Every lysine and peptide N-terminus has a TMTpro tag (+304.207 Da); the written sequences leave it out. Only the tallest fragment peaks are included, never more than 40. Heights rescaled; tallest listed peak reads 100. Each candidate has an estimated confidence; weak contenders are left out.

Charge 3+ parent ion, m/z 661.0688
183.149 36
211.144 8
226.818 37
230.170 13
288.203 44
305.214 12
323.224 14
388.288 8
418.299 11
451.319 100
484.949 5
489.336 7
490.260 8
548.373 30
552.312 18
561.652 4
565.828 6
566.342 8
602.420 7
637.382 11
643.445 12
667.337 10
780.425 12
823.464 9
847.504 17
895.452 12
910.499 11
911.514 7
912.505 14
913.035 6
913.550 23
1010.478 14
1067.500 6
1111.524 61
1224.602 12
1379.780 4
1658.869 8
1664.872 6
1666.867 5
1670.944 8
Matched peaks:
y2 288.203
y4 490.260
y10 1379.780
b1 418.299
b2 489.336
b3 602.420
b11²⁺ 847.504
tag ion 305.214
Putative IDs:
  LALASALKDSDLR, probability 90%
Molecular formula: C75[13C]14H155N19[15N]4O26; Mass error: -1.0 ppm; Explained intensity: 17%; Bond coverage: 5 of 12; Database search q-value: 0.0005; From protein: Uncharacterized protein (Bd2680, Q6MJT8); Protein's organism: Bdellovibrio bacteriovorus; Order taken from the database: A4-D9, S10-D11, L12-R13

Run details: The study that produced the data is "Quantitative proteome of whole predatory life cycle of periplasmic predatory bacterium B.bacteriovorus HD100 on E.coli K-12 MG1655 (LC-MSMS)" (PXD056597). Sample species: Bdellovibrio bacteriovorus HD100. Protease: trypsin. Instrument = Orbitrap Fusion Lumos.